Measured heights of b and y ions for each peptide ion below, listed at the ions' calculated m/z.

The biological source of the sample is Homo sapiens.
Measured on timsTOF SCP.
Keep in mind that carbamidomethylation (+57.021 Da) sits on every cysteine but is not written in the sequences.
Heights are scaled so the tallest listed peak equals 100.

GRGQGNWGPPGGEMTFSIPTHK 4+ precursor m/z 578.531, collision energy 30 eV
241.64 100 (y4^2)
284.17 48 (y2)
378.68 88 (b7^2)
385.22 18 (y3)
407.19 61 (b8^2)
455.72 67 (b9^2)
456.23 35 (b5)
482.27 92 (y4)
570.27 77 (b6)
595.36 23 (y5)
682.39 36 (y6)
701.35 87 (y13^2)
741.83 31 (b15^2)
749.87 48 (y14^2)
756.35 45 (b7)
813.38 27 (b8)
829.46 24 (y7)

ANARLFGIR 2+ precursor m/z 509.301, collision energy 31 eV
257.12 36 (b3)
288.20 34 (y2)
345.22 66 (y3)
413.23 84 (b4)
492.29 100 (y4)
526.31 37 (b5)
605.38 98 (y5)
673.38 56 (b6)
730.40 39 (b7)
832.52 34 (y7)
843.48 38 (b8)

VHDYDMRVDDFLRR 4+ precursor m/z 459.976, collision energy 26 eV
237.13 24 (b2)
296.19 100 (y4^2)
331.22 19 (y2)
352.16 23 (b3)
353.70 60 (y5^2)
381.15 27 (b6^2)
411.22 61 (y6^2)
444.30 9 (y3)
460.75 33 (y7^2)
591.37 24 (y4)
604.32 28 (y9^2)
630.25 29 (b5)
661.84 9 (y10^2)
743.37 9 (y11^2)
800.88 23 (y12^2)

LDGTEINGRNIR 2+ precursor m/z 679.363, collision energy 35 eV
229.12 57 (b2)
288.20 66 (y2)
387.19 58 (b4)
402.25 57 (y3)
516.23 53 (b5)
615.37 55 (y5)
729.41 58 (y6)
800.38 100 (b8)
842.50 35 (y7)
956.48 26 (b9)

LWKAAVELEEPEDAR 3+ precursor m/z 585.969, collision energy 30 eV
246.16 84 (y2)
294.14 58 (y5^2)
361.18 58 (y3)
423.19 61 (y7^2)
428.27 61 (b3)
456.27 87 (b8^2)
490.23 52 (y4)
570.34 89 (b5)
587.28 100 (y5)
669.41 62 (b6)
716.32 57 (y6)
728.87 77 (y13^2)
798.45 11 (b7)
845.36 63 (y7)

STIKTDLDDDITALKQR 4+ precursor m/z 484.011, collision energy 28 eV
216.14 51 (y3^2)
303.18 14 (y2)
308.20 55 (y5^2)
358.72 33 (y6^2)
415.27 46 (y7^2)
431.27 33 (y3)
472.78 32 (y8^2)
530.29 46 (y9^2)
544.36 25 (y4)
587.81 44 (y10^2)
615.39 100 (y5)
646.34 18 (b6)
716.44 30 (y6)
829.53 11 (y7)
874.45 15 (b8)
944.55 16 (y8)
1059.58 24 (y9)

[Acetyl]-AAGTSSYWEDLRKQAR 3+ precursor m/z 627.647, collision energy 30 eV
242.11 41 (b3)
329.71 62 (y5^2)
343.16 80 (b4)
386.25 100 (y6^2)
443.76 100 (y7^2)
502.31 17 (y4)
508.29 57 (y8^2)
601.33 48 (y9^2)
682.86 83 (y10^2)
726.37 79 (y11^2)
769.89 51 (y12^2)
771.49 46 (y6)
820.41 36 (y13^2)
848.92 80 (y14^2)
884.44 48 (y15^2)

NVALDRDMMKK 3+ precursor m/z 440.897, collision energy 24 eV
406.25 11 (y3)
462.23 29 (y7^2)
518.77 100 (y8^2)
537.29 17 (y4)
554.29 68 (y9^2)
587.79 26 (b10^2)
603.82 29 (y10^2)
652.32 8 (y5)
923.44 15 (y7)
1107.56 20 (y9)

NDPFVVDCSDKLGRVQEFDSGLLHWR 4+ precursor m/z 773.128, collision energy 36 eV
230.08 30 (b2)
306.17 65 (y4^2)
327.13 56 (b3)
361.20 70 (y2)
434.74 100 (y7^2)
498.26 59 (y3)
573.27 33 (b5)
611.34 32 (y4)
630.31 38 (y10^2)
639.28 12 (b11^2)
672.34 88 (b6)
724.43 48 (y5)
781.45 51 (y6)
787.36 65 (b7)
802.38 83 (b14^2)
821.93 90 (y13^2)
850.44 70 (y14^2)
851.91 58 (b15^2)
868.48 64 (y7)
971.03 58 (y16^2)
983.51 62 (y8)
1072.06 79 (y18^2)
1130.57 15 (y9)

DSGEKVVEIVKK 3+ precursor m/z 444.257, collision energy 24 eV
275.21 21 (y2)
374.28 37 (y3)
389.13 56 (b4)
471.82 68 (y8^2)
487.36 57 (y4)
517.23 38 (b5)
536.34 100 (y9^2)
564.85 73 (y10^2)
608.37 57 (y11^2)
616.29 68 (b6)
616.40 66 (y5)
715.36 49 (b7)
715.47 46 (y6)
814.54 11 (y7)

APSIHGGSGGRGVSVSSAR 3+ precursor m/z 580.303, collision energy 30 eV
256.13 38 (b3)
333.19 50 (y3)
369.21 40 (b4)
420.22 55 (y4)
489.25 43 (b11^2)
506.27 22 (b5)
516.78 69 (y11^2)
517.76 6 (b12^2)
560.30 40 (y12^2)
563.29 35 (b6)
588.81 73 (y13^2)
606.32 40 (y6)
617.32 57 (y14^2)
660.34 42 (b15^2)
685.85 100 (y15^2)
707.35 20 (b8)
742.39 46 (y16^2)
747.38 35 (b17^2)
762.41 39 (y8)
785.91 45 (y17^2)
834.43 26 (y18^2)

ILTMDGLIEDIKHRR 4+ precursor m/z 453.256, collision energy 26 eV
355.23 46 (y5^2)
412.75 99 (y6^2)
468.28 14 (y3)
477.27 100 (y7^2)
533.81 57 (y8^2)
590.35 50 (y9^2)
618.86 58 (y10^2)
631.31 34 (b6)
676.38 74 (y11^2)
741.90 42 (y12^2)
792.42 57 (y13^2)
1066.61 29 (y8)

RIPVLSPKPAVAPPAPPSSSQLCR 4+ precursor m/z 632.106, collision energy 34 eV
270.19 11 (b2)
332.17 24 (y5^2)
335.15 49 (y2)
448.23 36 (y3)
466.31 57 (b4)
467.72 41 (y8^2)
494.82 37 (b9^2)
516.25 100 (y9^2)
576.29 9 (y4)
579.40 23 (b5)
579.87 35 (b11^2)
600.30 35 (y11^2)
615.39 78 (b12^2)
648.82 32 (y12^2)
663.32 25 (y5)
663.92 24 (b13^2)
666.43 55 (b6)
712.44 25 (b14^2)
747.96 49 (b15^2)
750.36 35 (y6)
763.48 22 (b7)
837.39 50 (y7)
891.58 25 (b8)
934.44 32 (y8)
1031.49 24 (y9)
1059.67 9 (b10)
1102.53 20 (y10)

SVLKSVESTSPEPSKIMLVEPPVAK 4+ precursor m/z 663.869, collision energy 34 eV
317.22 43 (y3)
372.22 41 (b7^2)
414.27 38 (y4)
428.29 34 (b4)
511.32 100 (y5)
515.32 25 (b5)
614.39 23 (b6)
640.37 35 (y6)
656.39 43 (y12^2)
704.92 46 (y13^2)
739.43 25 (y7)
743.43 36 (b7)
817.96 34 (y15^2)
830.46 38 (b8)
852.52 42 (y8)
900.97 30 (b17^2)
931.51 52 (b9)
955.52 33 (y18^2)
983.56 41 (y9)
1018.54 20 (b10)